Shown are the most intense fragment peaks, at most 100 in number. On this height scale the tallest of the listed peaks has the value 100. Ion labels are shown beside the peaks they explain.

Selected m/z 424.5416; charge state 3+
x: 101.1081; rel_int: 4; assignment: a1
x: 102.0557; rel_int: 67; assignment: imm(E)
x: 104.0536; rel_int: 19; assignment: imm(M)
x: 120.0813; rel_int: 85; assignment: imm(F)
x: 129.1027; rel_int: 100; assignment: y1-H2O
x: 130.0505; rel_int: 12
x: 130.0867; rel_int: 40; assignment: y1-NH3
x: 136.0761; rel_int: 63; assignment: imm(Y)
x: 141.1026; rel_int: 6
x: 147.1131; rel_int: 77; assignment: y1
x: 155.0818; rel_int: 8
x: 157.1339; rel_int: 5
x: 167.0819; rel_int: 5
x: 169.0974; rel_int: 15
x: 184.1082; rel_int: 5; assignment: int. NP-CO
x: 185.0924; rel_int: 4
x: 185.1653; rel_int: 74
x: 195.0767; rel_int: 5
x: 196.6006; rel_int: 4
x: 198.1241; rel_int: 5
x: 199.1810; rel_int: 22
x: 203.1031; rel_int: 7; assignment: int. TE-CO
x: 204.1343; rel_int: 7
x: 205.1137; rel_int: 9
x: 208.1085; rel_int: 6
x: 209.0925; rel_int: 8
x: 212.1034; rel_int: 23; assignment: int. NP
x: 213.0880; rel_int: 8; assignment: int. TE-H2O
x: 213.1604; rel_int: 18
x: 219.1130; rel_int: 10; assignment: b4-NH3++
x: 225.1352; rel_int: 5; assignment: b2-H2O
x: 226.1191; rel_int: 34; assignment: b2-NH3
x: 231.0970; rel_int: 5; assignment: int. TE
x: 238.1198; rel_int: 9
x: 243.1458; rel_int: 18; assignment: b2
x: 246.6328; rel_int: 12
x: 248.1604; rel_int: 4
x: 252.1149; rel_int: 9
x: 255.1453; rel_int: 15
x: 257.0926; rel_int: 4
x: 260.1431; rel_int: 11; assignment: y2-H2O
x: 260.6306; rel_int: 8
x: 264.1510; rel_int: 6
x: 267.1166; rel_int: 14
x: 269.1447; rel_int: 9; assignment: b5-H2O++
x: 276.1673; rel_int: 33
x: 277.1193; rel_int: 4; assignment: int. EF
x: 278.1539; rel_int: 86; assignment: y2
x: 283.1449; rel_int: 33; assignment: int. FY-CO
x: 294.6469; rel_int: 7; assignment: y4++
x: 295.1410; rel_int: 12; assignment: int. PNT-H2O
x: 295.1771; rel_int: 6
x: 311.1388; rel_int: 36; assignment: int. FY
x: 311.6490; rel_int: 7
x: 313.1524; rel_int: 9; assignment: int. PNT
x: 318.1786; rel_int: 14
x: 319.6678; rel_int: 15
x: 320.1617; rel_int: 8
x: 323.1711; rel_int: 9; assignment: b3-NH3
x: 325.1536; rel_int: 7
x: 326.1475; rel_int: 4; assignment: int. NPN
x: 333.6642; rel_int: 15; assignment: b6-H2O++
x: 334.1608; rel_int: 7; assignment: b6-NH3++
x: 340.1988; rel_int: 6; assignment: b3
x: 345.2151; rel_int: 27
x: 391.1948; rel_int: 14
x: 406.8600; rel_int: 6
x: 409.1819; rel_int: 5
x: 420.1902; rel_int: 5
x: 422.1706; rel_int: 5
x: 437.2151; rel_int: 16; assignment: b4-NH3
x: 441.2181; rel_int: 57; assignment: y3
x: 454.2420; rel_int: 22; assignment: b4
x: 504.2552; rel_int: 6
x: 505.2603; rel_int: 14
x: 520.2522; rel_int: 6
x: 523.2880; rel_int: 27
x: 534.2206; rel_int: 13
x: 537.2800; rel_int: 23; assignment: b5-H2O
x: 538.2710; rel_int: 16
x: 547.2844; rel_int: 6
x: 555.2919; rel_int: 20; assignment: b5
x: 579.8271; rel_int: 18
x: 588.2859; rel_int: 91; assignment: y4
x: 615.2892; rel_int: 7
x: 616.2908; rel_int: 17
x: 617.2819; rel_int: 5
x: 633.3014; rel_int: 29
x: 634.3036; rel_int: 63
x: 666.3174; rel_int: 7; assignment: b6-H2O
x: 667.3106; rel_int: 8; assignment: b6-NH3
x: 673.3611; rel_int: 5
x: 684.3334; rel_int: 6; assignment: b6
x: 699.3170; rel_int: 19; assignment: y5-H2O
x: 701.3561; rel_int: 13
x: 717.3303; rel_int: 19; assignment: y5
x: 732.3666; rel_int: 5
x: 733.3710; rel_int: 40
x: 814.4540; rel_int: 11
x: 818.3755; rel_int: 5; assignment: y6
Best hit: KNPNTEFYMK
Chance of being right: 0.99
Mods: none; Chemical formula: C57H86N14O17S; Precursor error: +1.1 ppm; Backbone bonds with an ion: 8 of 9; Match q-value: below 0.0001; Precursor neutral mass: 1270.603 Da; Order not shown by the fragments: K1-N2

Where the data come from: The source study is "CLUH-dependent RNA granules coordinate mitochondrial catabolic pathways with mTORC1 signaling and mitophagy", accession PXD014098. Organism of origin: Mus musculus. The study asks how the mRNA-binding protein CLUH organises mitochondrial metabolism in liver cells in response to nutrients. Label-free proteomics compared primary hepatocytes from liver-specific Cluh knockout mice and wild-type littermates, under basal glucose-rich medium and after 2 h of HBSS starvation. The enzyme used for digestion was trypsin. Fragment spectra were generated by HCD and measured on Q Exactive.